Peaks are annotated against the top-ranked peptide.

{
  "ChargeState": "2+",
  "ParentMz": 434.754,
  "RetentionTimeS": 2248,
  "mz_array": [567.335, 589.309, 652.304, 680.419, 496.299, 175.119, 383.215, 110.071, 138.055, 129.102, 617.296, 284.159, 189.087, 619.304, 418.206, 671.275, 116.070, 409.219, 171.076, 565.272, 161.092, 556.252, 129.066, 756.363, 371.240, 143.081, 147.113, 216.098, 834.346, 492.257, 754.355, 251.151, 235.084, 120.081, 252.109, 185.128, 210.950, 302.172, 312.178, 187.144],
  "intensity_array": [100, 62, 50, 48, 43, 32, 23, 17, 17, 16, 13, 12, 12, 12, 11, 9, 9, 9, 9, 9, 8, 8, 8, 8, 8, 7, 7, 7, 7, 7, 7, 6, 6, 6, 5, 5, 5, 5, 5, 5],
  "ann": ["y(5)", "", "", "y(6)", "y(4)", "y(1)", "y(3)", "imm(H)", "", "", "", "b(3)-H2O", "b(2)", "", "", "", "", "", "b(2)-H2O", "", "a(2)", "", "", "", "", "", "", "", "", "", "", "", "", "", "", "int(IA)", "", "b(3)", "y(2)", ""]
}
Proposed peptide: STIAIAHR
P(correct): 99%
Modifications: none
Bonds covered: 6 of 7
Measured neutral mass: 867.493 Da

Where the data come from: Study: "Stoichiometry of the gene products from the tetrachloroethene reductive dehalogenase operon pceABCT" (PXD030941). Protease for the digest: trypsin. Instrument = Orbitrap Exploris 480.